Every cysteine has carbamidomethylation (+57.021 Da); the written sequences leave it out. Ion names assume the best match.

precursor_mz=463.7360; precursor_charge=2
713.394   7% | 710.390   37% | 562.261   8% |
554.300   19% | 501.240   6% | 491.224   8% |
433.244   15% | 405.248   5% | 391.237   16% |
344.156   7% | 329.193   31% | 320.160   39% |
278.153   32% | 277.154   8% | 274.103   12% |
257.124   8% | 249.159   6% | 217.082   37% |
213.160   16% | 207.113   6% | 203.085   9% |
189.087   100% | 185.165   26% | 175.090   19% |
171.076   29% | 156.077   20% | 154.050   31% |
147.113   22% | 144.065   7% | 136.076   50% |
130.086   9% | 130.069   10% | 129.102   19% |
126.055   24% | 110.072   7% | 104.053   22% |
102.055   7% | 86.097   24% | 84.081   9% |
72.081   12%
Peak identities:
m/z 147.113: y1
m/z 278.153: y2
m/z 391.237: y3
m/z 554.300: y4
m/z 710.390: y6
m/z 217.082: b2
m/z 274.103: b3
m/z 129.102: y1-H2O
m/z 130.086: y1-NH3
m/z 189.087: a2
m/z 249.159: int(YL-CO)
m/z 277.154: int(YL)
m/z 320.160: int(GVY)
m/z 433.244: int(GVYL)
m/z 72.081: imm. V
m/z 84.081: imm. K-NH3
m/z 86.097: imm. L/I
m/z 102.055: imm. E
m/z 104.053: imm. M
m/z 136.076: imm. Y
First choice: SEGVYLMK
Conf.: 99%
PTMs: none; Elemental formula: C41H67N9O13S; Monoisotopic mass: 925.4579 Da; Precursor mass error: -0.5 ppm; Intensity explained: 63%; Bond coverage: 6 of 7; Species: Segatella baroniae

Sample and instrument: This sample is of Segatella baroniae B14 origin. Conditions of this sample: strain: B14; material: cells; medium: M2-B. Peptides were generated by digestion with trypsin. The instrument in this experiment was Q Exactive HF; ions were fragmented by HCD.